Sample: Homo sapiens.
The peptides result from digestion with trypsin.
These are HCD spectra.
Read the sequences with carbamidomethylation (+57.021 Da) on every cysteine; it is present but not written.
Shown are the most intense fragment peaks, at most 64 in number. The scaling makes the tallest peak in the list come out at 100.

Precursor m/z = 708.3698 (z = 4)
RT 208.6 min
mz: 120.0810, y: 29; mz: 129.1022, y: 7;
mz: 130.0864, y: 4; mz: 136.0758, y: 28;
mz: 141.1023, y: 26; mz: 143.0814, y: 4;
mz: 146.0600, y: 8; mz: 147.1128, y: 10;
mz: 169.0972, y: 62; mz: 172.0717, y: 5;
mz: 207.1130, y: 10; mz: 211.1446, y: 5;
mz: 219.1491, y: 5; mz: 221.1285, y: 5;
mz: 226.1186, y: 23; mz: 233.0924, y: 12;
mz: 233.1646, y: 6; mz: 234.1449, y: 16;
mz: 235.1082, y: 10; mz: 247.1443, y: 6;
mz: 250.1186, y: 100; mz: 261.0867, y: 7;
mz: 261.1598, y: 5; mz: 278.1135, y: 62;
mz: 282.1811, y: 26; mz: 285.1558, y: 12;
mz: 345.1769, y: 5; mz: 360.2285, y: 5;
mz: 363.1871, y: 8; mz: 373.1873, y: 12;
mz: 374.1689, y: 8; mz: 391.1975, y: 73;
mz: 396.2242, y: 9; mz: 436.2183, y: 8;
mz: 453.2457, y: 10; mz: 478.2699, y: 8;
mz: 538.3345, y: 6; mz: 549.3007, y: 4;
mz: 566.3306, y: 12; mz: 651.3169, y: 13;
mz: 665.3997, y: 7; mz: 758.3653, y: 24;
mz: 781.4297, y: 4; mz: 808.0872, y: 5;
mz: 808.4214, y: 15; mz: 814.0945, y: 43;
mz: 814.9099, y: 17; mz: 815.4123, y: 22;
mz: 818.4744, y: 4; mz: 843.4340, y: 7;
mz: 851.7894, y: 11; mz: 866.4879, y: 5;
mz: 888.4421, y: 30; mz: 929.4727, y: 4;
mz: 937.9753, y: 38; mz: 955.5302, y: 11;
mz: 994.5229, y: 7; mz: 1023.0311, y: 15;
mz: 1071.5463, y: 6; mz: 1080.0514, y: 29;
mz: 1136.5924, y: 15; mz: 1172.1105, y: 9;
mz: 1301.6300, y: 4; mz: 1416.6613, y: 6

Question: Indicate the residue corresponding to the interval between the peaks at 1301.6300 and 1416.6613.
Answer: gap=115.0313; residue=aspartate (D); residue mass=115.0269

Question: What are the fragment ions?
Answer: y1 +K = 147.11; y2 +S = 234.14; y3 +E = 363.19; y7 = 818.47; y8 +H = 955.53; y8++ = 478.27; y11 +CAD = 1301.63; y11++ = 651.32; y12 +D = 1416.66; y13++ +V = 758.37; y14++ +L = 814.91; y15++ +F = 888.44; y16++ +V = 937.98; y17++ +I = 994.52; y18++ +G = 1023.03; y19++ +N = 1080.05; y20++ +I = 1136.59; y21++ +A = 1172.11; y22+++ +P = 814.09; y23+++ +L = 851.79; b2 +NY = 278.11; b3 +L = 391.20; b8 = 843.43; y1-H2O = 129.10; y1-NH3 = 130.09; y3-H2O = 345.18; y19-NH3++ = 1071.55; b2-NH3 = 261.09; b3-H2O = 373.19; b3-NH3 = 374.17; a2 = 250.12; int. PA-CO = 141.10; int. PA = 169.10; int. NG = 172.07; int. LP = 211.14; int. VF-CO = 219.15; int. FL-CO = 233.16; int. VF = 247.14; int. FL = 261.16; int. LPA = 282.18; int. ING = 285.16; int. IVF = 360.23; int. PAIN = 396.22; int. PAING = 453.25; int. PAINGI = 566.33; imm F = 120.08; imm Y = 136.08; y14++ M+1 = 815.41

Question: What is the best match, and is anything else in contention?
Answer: NYLPAINGIVFLVDCADHSRLVESK [99%]

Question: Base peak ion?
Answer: The peak at m/z 250.1186 is assigned to a2, which represents the first 2 residues (NY), charge 1+, minus CO.